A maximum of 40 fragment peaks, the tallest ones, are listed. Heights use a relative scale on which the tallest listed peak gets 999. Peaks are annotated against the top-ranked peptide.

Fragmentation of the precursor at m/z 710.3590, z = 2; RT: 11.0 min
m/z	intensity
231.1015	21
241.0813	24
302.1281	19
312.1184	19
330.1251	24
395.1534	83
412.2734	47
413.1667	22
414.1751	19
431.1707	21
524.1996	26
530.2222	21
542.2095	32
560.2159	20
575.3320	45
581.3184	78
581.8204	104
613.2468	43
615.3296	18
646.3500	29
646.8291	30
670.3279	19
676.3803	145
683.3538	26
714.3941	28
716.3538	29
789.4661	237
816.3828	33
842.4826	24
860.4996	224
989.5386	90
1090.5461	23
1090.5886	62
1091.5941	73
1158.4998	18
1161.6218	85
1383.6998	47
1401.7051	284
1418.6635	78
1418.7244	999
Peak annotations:
231.1015 → a2
241.0813 → b2-H2O
312.1184 → b3-H2O
330.1251 → b3
412.2734 → y3
413.1667 → b4-H2O
431.1707 → b4
542.2095 → b5-H2O
560.2159 → b5
575.3320 → y4
581.3184 → y10^2+
581.8204 → y10^2+ isotope
613.2468 → b6-H2O
676.3803 → y5
789.4661 → y6
842.4826 → y7-H2O
860.4996 → y7
989.5386 → y8
1090.5886 → y9
1091.5941 → y9 isotope
1161.6218 → y10
Leading candidate: EEATEALTYHKK, probability 99%
Mods: none
Molecular formula: C62H98N16O22
Mass error: -0.5 ppm
Intensity explained: 44%
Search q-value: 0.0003
Residues the ladder does not order: H10-K12

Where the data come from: Sample source (organism): Adineta vaga. Sample conditions: material: whole animal soluble protein extract. Proteolytic enzyme: trypsin. Tandem mass spectra were obtained on timsTOF Pro.